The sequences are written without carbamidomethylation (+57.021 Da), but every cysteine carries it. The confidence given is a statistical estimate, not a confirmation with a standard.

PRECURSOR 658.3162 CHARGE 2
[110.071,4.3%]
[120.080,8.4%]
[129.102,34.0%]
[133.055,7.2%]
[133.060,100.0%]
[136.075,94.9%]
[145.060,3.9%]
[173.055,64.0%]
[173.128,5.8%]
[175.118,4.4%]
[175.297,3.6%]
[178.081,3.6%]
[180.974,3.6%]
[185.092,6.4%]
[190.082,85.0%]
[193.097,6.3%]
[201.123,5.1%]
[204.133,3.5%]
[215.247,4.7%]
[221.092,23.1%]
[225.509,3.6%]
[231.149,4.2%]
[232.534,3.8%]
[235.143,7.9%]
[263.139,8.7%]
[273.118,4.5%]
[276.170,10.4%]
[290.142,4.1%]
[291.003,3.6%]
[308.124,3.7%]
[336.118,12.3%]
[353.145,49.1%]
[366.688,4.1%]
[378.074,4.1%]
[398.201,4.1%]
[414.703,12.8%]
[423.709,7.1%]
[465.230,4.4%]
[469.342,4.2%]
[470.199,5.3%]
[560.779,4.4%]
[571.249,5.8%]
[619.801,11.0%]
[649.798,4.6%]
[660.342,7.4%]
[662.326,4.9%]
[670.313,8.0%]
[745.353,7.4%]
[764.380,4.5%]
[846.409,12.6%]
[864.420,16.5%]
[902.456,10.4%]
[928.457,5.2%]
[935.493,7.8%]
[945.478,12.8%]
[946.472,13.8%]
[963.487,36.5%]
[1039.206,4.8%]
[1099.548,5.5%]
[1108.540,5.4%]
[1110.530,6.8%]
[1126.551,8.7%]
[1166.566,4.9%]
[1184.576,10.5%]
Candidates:
1. FKGTNNTTVYGN - confident
PTMs: none | Chemical formula: C57H86N16O20 | Theoretical neutral mass: 1314.6204 Da | Mass error: -2.0 ppm | Intensity explained: 71% | Bond coverage: 6 of 11 | Neutral mass: 1314.618 Da
Identified fragments:
| m/z | ion |
|---|---|
| 133.060 | y1 +N |
| 190.082 | y2 +G |
| 353.145 | y3 +Y |
| 276.170 | b2 +FK |
| 662.326 | b6 |
| 864.420 | b8 +TT |
| 963.487 | b9 +V |
| 1126.551 | b10 +Y |
| 173.055 | y2-NH3 |
| 336.118 | y3-NH3 |
| 846.409 | b8-H2O |
| 423.709 | b8-H2O^2 |
| 945.478 | b9-H2O |
| 1108.540 | b10-H2O |
| 935.493 | a9 |
| 649.798 | prec-NH3^2 |
| 173.128 | int(TV-CO) |
| 193.097 | int(YG-CO) |
| 201.123 | int(TV) |
| 221.092 | int(YG) |
| 235.143 | int(VY-CO) |
| 263.139 | int(VY) |
| 273.118 | int(GTN) |
| 465.230 | int(TTVY) |
| 120.080 | Imm-F |
| 136.075 | Imm-Y |

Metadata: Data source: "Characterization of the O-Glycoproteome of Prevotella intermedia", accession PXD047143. Taxonomy: Prevotella intermedia ATCC 25611 = DSM 20706. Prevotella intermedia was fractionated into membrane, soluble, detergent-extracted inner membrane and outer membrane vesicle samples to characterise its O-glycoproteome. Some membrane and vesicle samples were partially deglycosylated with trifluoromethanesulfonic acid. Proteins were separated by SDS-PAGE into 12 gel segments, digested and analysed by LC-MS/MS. Peptides were generated by digestion with trypsin. Instrument for these spectra: Orbitrap Fusion Lumos.